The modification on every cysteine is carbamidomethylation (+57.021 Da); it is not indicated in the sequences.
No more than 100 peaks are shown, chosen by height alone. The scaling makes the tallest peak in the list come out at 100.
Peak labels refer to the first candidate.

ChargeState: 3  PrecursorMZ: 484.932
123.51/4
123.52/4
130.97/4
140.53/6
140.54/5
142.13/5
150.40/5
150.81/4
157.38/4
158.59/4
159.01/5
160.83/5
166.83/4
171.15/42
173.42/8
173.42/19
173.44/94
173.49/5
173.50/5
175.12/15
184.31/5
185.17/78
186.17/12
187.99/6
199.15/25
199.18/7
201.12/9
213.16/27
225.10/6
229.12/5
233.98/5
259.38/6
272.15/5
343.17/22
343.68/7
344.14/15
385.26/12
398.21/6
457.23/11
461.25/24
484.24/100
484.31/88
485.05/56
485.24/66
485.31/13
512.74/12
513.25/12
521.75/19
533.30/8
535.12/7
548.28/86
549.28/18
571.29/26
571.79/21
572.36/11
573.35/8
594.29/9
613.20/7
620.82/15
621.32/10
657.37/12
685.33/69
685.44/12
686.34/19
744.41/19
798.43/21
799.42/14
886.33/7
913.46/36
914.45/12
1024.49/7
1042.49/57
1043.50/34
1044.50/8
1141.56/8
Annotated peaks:
internal VV-CO 171.15
y1 175.12
a2 185.17
a2 M+1 186.17
internal VV 199.15
internal VE-CO 201.12
b2 213.16
internal HS 225.10
internal VE 229.12
y6++ 343.17
y6++ M+1 343.68
internal VED 344.14
y8++ 457.23
y4 461.25
y9-H2O++ 512.74
y9-NH3++ 513.25
y9++ 521.75
y5 548.28
y5 M+1 549.28
y10++ 571.29
y10++ M+1 571.79
y11++ 620.82
y6 685.33
y7 798.43
y7 M+1 799.42
y8 913.46
y9-H2O 1024.49
y9 1042.49
y9 M+1 1043.50
y9 M+2 1044.50
y10 1141.56
Candidates, best first:
1) LVVVEDLHSGTQR [99%]
Molecular formula: C62H105N19O21
Calculated mass: 1451.7732 Da
Bond coverage: 9 of 12
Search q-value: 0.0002
Protein: WD repeat-containing protein 90 (Wdr90, Q6ZPG2)
Residues: 1264-1276

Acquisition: Biological source: Mus musculus. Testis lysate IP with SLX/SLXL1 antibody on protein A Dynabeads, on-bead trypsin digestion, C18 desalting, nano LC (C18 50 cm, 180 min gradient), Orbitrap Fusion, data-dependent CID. The sample: material: testis lysate; treatment: SLX/SLXL1 antibody immunoprecipitation. Proteins were subjected to digestion with trypsin. Fragmentation by HCD.